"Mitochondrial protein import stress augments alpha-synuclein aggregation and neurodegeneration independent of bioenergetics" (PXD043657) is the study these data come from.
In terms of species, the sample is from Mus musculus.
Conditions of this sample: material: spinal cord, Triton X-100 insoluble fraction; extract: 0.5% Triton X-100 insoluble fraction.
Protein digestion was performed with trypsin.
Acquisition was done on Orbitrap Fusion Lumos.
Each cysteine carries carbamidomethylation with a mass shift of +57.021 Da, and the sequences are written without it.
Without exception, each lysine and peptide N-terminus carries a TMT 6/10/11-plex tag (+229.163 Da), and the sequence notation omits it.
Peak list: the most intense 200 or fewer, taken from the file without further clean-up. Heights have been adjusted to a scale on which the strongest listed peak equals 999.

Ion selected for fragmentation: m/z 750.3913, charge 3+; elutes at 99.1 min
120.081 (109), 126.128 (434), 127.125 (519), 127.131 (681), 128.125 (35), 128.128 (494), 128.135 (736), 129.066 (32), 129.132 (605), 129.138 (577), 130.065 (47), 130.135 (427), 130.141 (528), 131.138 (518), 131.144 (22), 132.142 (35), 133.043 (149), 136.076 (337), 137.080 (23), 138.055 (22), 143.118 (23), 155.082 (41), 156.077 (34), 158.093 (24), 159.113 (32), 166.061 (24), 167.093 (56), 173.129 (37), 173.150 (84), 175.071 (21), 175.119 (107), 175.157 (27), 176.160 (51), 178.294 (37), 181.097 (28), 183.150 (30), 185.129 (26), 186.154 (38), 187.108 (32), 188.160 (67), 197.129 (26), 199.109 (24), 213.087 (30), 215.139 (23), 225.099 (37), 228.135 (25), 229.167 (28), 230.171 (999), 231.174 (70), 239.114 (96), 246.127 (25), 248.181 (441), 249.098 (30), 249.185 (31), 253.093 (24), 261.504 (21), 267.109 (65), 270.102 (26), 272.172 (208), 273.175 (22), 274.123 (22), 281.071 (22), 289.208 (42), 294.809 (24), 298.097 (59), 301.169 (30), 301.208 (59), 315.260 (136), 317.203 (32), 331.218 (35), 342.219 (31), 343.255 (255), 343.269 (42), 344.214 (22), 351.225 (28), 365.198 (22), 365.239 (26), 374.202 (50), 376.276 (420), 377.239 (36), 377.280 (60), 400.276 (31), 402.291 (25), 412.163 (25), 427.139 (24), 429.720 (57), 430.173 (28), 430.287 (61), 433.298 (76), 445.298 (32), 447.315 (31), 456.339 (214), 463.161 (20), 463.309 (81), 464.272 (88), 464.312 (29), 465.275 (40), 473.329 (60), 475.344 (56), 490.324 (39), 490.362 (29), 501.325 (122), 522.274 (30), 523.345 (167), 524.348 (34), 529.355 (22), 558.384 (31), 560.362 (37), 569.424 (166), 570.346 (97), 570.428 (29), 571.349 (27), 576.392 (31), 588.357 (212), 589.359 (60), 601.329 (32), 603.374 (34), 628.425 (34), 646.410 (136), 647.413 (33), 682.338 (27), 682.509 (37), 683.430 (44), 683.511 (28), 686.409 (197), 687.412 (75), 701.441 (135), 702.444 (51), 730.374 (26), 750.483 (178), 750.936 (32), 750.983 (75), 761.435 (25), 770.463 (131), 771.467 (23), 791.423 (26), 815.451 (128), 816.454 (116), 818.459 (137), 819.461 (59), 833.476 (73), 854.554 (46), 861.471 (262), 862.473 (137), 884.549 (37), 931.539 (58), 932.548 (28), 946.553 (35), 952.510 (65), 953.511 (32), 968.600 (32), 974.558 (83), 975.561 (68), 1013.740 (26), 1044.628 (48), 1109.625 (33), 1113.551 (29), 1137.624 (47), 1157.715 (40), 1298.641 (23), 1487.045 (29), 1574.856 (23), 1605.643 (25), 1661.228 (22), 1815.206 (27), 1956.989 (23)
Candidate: SLASLCLYCHEYFK
Match confidence: confident, 99%
Alternatives: none
Modified residues: only the fixed ones; Chemical formula: C97[13C]8H159N21[15N]2O27S2; Explained intensity: 64%; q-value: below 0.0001; Source protein: Protein S100-A3 (S100a3, P62818); Residues: 78-91; Taxon: Mus musculus; Residues the ladder does not order: none
Ion assignments: [(376.276, "y(1)"), (523.345, "y(2)"), (686.409, "y(3)"), (815.451, "y(4)"), (952.510, "y(5)"), (317.203, "b(1)"), (430.287, "b(2)"), (501.325, "b(3)"), (588.357, "b(4)"), (701.441, "b(5)"), (861.471, "b(6)"), (974.558, "b(7)"), (1137.624, "b(8)"), (570.346, "b(4)-H2O"), (683.430, "b(5)-H2O"), (289.208, "a(1)"), (402.291, "a(2)"), (473.329, "a(3)"), (560.362, "a(4)"), (833.476, "a(6)"), (1109.625, "a(8)"), (412.163, "internal-HEY-H2O"), (427.139, "internal-CHE"), (430.173, "internal-HEY"), (120.081, "Imm-F"), (133.043, "Imm-C(cam)"), (136.076, "Imm-Y"), (230.171, "cleaved tag"), (126.128, "reporter"), (127.125, "reporter"), (127.131, "reporter"), (128.125, "reporter"), (128.128, "reporter"), (128.135, "reporter"), (129.132, "reporter"), (129.138, "reporter"), (130.135, "reporter"), (130.141, "reporter"), (131.138, "reporter"), (131.144, "reporter"), (132.142, "reporter 13C"), (137.080, "Imm-Y 13C"), (231.174, "cleaved tag 13C"), (377.280, "y(1) 13C"), (524.348, "y(2) 13C"), (571.349, "b(4)-H2O 13C"), (589.359, "b(4) 13C"), (687.412, "y(3) 13C"), (702.444, "b(5) 13C"), (816.454, "y(4) 13C"), (862.473, "b(6) 13C"), (953.511, "y(5) 13C"), (975.561, "b(7) 13C")]